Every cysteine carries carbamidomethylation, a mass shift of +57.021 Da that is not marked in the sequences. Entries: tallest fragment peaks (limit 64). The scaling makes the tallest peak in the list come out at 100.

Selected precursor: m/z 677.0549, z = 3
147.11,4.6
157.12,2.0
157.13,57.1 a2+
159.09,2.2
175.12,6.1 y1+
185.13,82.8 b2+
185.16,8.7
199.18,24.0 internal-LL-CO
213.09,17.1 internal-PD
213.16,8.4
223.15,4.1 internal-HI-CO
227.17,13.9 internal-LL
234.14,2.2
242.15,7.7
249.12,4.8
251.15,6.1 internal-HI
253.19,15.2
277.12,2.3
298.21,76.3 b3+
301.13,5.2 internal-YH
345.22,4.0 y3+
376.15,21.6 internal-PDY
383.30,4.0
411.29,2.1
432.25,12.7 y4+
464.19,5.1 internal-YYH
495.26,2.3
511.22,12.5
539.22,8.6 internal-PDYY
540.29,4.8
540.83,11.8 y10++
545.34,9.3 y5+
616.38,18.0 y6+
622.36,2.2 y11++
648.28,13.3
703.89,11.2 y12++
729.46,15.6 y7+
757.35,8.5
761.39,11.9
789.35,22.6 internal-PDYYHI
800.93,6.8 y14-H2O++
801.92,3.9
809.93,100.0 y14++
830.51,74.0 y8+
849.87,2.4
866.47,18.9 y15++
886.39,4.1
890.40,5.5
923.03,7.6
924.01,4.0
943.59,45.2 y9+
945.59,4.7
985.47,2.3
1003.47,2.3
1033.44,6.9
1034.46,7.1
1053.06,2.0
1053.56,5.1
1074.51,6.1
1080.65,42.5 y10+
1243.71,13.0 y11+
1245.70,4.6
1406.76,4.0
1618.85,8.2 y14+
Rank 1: ALLLPDYYHITLAISGIR - 0.99
Calculated monoisotopic mass: 2028.1408 Da | Explained intensity: 80% | Backbone bonds with an ion: 14 of 17 | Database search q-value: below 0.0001 | Observed mass: 2028.143 Da

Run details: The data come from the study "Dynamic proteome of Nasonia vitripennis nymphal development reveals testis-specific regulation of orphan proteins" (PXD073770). Taxon: Nasonia vitripennis. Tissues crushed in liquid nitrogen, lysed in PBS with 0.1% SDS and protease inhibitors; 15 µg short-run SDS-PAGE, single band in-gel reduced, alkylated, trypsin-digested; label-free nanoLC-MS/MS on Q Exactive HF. Cleaved with trypsin. Spectra were acquired on Q Exactive HF.